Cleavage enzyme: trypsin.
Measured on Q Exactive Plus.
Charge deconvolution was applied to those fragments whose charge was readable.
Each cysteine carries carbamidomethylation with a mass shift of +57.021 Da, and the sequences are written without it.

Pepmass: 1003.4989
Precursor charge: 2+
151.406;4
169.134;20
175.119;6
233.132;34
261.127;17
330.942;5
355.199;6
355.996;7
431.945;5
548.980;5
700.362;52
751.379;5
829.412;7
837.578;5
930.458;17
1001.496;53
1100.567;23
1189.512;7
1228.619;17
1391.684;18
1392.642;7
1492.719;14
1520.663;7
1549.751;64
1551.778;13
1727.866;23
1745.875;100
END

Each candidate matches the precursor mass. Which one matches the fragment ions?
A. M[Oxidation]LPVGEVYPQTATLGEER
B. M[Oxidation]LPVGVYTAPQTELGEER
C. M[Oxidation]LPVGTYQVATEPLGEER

C, i.e. M[Oxidation]LPVGTYQVATEPLGEER. Totals of matched b and y ions: 5 for A, 5 for B and 12 for C.

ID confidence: 99%
Annotation: 175.119 = y1, 233.132 = a2, 261.127 = b2, 355.199 = int(PVGT), 700.362 = y6, 829.412 = y7, 930.458 = y8, 1001.496 = y9, 1100.567 = y10, 1228.619 = y11, 1391.684 = y12, 1492.719 = y13, 1549.751 = y14, 1727.866 = y16-H2O, 1745.875 = y16